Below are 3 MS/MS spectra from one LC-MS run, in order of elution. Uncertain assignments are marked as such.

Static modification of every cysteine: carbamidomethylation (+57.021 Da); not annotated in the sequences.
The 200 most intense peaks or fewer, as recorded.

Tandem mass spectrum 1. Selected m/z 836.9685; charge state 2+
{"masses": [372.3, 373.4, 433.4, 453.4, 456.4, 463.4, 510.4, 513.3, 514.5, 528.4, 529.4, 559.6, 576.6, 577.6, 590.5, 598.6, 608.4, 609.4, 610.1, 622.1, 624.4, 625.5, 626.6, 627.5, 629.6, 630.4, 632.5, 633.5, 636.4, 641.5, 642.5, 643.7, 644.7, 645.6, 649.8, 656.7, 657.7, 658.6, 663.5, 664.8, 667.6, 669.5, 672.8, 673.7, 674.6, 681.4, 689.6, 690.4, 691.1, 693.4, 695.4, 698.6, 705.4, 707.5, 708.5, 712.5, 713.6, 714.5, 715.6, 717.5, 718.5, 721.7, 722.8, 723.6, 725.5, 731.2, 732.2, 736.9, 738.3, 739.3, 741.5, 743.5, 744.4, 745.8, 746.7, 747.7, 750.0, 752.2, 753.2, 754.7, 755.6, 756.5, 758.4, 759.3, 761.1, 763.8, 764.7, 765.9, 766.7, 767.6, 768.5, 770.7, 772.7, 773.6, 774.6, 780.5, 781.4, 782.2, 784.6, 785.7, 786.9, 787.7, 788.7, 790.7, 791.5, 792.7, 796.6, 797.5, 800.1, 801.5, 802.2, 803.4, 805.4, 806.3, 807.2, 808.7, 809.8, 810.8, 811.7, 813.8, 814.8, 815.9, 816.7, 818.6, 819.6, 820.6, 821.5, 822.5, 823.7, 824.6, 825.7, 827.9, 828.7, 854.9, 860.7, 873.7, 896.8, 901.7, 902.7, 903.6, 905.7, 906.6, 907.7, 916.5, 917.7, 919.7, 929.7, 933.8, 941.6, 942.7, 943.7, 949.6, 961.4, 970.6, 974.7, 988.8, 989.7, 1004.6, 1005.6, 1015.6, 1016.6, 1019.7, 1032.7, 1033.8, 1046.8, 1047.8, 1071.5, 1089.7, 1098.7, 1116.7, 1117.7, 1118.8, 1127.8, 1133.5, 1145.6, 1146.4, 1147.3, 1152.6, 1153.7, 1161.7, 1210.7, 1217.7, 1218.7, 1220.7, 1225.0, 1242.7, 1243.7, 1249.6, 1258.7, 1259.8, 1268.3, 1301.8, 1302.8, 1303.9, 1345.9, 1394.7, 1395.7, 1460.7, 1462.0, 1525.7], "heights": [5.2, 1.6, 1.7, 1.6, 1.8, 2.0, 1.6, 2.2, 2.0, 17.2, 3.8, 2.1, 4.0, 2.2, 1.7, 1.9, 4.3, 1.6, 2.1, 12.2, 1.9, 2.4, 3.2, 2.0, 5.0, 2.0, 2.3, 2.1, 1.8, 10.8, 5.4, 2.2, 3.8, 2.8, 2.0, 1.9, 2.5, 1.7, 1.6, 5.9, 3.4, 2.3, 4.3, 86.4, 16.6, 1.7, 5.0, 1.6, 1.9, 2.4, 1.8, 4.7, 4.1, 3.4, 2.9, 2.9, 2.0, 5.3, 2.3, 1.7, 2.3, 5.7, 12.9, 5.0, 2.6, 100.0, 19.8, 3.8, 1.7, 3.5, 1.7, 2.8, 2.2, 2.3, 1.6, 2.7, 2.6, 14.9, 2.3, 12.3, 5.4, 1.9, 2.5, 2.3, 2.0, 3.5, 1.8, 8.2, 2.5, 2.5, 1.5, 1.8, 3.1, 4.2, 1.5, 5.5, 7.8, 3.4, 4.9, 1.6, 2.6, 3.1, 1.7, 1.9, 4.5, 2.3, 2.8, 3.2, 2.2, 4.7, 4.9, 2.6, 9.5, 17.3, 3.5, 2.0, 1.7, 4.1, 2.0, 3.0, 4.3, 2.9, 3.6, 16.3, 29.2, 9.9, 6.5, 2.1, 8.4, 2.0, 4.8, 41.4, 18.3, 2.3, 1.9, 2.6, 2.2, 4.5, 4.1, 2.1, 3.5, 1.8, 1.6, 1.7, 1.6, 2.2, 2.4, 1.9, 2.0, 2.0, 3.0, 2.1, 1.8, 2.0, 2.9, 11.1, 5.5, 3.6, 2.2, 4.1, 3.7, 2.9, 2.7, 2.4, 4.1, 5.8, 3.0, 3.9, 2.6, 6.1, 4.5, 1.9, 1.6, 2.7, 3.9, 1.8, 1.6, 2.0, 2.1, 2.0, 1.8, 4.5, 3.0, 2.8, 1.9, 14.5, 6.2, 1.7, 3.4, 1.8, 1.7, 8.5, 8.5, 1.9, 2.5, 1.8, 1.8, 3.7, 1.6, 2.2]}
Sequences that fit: {"LVN[Deamidated]GATQSFIIRPQK": 0.95}
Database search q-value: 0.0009; Order taken from the database: L1-V2, G4-A5, P13-K15
Fragment annotation: 372.3 y3, 373.4 y3 M+1, 528.4 y4, 641.5 y5, 642.5 y5 M+1, 673.7 y12++, 731.2 y13++, 754.7 y6, 755.6 y6 M+1, 827.9 p-H2O++, 901.7 y7, 988.8 y8, 989.7 y8 M+1, 1015.6 b10-NH3, 1032.7 b10, 1098.7 y9-H2O, 1116.7 y9, 1217.7 y10, 1218.7 y10 M+1, 1301.8 b12, 1302.8 b12 M+1, 1345.9 y12

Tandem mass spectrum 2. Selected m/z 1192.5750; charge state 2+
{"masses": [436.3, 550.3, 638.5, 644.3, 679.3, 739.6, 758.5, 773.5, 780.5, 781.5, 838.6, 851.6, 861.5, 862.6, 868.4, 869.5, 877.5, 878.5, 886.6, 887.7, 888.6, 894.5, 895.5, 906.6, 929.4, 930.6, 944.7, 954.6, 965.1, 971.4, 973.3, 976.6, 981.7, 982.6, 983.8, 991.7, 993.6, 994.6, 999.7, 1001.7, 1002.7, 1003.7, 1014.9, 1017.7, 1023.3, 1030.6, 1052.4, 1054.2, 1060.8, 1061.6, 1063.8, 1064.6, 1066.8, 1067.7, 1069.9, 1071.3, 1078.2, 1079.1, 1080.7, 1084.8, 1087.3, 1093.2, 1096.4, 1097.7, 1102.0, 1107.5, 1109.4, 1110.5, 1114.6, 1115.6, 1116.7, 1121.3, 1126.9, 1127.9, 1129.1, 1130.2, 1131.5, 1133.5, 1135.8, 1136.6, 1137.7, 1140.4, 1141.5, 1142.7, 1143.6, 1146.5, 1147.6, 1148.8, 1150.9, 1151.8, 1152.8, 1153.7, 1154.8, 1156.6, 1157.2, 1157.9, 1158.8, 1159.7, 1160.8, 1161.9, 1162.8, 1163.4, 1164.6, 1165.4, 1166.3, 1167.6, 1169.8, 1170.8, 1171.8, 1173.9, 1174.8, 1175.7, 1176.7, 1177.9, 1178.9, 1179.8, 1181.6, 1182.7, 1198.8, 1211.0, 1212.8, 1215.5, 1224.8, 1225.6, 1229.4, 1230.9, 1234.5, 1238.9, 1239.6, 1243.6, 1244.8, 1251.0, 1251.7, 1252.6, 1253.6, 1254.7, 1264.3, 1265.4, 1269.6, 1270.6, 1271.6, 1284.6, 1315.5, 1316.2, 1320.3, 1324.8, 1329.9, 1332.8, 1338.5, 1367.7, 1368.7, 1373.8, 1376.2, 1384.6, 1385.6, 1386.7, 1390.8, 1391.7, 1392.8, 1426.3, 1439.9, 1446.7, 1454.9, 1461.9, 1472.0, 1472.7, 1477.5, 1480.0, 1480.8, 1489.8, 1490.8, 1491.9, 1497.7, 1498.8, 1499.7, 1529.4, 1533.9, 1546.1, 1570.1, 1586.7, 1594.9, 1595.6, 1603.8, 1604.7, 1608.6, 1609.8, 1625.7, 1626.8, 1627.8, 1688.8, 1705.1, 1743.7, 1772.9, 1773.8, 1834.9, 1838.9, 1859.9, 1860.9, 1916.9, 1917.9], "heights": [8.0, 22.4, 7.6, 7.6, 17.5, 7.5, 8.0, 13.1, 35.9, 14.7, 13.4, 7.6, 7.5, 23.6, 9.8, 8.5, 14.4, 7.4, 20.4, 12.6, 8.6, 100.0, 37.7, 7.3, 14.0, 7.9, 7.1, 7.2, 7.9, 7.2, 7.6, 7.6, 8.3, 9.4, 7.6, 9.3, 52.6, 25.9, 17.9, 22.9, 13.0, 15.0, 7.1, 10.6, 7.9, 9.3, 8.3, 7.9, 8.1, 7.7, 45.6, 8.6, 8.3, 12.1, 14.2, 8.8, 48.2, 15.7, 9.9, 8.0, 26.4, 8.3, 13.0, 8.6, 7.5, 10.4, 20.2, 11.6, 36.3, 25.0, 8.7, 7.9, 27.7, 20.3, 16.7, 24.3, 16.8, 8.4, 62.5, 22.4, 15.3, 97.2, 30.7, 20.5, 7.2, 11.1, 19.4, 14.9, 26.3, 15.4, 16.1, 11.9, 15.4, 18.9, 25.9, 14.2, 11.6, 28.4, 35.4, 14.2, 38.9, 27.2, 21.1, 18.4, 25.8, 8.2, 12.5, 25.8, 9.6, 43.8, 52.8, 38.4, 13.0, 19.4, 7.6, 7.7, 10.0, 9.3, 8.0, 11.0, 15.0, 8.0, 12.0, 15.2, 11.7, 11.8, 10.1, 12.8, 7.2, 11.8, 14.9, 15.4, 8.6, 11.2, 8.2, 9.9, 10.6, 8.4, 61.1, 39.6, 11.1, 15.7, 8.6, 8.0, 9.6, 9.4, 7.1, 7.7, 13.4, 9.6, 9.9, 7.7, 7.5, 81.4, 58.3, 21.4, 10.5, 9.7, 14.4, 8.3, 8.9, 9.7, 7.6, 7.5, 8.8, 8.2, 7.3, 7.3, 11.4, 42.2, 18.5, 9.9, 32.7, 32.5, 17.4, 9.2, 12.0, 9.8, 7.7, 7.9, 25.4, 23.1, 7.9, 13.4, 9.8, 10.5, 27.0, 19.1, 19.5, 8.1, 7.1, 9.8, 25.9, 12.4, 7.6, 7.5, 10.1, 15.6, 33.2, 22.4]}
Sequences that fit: {"LPQQGSFQIDEFVNTENSSSR isolated at M+1": 0.65, "LPQQGSFQIDEFVN[Deamidated]TENSSSR": 0.25}
Either deamidation, or the instrument picked a heavier isotope.
Fragment annotation for the first candidate: 436.3 y4, 550.3 y5, 679.3 y6, 758.5 b7, 780.5 y7, 781.5 y7 M+1, 868.4 b8-H2O, 886.6 b8, 887.7 b8 M+1, 894.5 y8, 895.5 y8 M+1, 982.6 b9-NH3, 993.6 y9, 994.6 y9 M+1, 999.7 b9, 1023.3 y18++, 1114.6 b10, 1115.6 b10 M+1, 1135.8 y20++, 1140.4 y10, 1141.5 y10 M+1, 1225.6 b11-H2O, 1243.6 b11, 1269.6 y11, 1270.6 y11 M+1, 1373.8 b12-NH3, 1384.6 y12, 1385.6 y12 M+1, 1390.8 b12, 1391.7 b12 M+1, 1461.9 a13, 1472.7 b13-NH3, 1489.8 b13, 1490.8 b13 M+1, 1497.7 y13, 1498.8 y13 M+1, 1586.7 b14-NH3, 1603.8 b14, 1625.7 y14, 1626.8 y14 M+1, 1705.1 b15, 1772.9 y15, 1773.8 y15 M+1, 1859.9 y16, 1916.9 y17, 1917.9 y17 M+1

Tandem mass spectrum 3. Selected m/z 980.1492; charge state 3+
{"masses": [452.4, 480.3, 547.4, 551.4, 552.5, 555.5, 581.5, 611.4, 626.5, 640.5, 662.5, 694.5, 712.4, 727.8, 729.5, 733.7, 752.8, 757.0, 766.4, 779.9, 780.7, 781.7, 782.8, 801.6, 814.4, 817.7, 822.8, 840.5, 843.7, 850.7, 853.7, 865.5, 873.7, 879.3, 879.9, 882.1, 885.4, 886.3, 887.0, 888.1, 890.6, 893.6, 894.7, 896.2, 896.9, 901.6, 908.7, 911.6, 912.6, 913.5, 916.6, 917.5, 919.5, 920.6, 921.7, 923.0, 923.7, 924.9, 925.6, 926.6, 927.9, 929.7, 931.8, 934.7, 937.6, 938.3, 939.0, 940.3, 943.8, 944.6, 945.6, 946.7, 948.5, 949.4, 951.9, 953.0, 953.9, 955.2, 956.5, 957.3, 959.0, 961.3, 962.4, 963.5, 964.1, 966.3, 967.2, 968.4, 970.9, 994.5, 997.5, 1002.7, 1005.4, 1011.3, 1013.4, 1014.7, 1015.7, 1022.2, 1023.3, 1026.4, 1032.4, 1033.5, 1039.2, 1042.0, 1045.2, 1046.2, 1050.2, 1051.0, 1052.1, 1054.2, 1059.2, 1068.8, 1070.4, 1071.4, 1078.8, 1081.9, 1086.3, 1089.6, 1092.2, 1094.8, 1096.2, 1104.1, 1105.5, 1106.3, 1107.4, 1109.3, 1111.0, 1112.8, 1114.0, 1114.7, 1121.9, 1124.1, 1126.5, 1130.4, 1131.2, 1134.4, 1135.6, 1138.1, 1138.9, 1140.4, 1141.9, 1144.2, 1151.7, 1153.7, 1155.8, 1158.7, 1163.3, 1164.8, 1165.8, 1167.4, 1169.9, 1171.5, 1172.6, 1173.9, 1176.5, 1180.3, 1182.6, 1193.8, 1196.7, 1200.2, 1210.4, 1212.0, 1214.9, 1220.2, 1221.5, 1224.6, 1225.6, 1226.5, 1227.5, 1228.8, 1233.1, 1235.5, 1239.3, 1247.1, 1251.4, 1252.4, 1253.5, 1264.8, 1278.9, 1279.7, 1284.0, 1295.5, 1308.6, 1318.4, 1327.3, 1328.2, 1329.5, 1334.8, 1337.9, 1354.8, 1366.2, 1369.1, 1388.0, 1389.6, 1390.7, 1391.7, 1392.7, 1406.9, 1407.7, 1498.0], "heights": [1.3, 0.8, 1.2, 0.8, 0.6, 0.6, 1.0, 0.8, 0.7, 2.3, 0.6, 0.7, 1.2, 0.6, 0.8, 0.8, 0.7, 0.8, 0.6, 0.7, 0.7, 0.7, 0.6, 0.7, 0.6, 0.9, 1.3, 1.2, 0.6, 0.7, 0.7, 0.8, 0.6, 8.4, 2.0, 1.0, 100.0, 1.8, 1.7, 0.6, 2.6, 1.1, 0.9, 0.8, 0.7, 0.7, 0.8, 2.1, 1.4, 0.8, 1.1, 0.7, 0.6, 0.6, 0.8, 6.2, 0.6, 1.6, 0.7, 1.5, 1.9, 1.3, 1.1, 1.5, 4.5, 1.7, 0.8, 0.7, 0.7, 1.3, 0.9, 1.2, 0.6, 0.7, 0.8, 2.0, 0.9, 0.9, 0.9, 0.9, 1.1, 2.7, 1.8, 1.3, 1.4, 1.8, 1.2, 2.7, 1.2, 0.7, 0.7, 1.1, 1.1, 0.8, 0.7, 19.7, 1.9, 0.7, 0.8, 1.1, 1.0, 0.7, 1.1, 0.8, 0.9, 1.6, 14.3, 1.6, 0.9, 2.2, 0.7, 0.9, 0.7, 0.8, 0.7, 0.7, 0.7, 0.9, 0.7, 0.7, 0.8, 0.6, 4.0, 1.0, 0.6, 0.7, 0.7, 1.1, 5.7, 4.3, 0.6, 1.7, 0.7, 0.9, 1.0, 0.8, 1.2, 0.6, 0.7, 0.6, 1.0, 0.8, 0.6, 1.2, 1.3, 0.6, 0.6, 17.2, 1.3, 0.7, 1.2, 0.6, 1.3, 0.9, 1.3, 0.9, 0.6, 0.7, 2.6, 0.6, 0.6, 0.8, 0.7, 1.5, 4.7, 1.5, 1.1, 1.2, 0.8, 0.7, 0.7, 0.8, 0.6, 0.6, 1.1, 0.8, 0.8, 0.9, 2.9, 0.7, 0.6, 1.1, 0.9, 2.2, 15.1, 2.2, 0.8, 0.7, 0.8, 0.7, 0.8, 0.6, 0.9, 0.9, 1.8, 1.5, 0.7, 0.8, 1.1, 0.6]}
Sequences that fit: {"GDIPDLTQAPSSLMETLEQHLN[Deamidated]TLEGK": 0.90}
Order taken from the database: D2-I3, P10-S12, L13-N22, T23-K27
Fragment annotation: 879.3 y15++, 885.4 b17++ or y24+++, 911.6 b9, 912.6 b9 M+1, 961.3 y26+++, 1014.7 y18++, 1050.2 y19++, 1114.0 y20++, 1164.8 y21++, 1196.7 b22++, 1221.5 y22++, 1278.9 y23++, 1318.4 y24-H2O++, 1327.3 y24++

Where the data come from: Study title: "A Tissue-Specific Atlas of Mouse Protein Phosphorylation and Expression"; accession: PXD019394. Organism(s): Mus musculus. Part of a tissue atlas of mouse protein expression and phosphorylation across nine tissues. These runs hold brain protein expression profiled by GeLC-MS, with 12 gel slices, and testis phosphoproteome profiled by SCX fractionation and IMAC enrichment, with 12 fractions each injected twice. Experimental condition: run type: fraction series; material: brain; extract: whole proteome, in-gel tryptic digest; fraction: 4. Digestion protease: trypsin. Spectra were acquired by CID fragmentation; the instrument was LTQ Orbitrap. Low-resolution MS/MS; allow 0.5 m/z on fragment masses.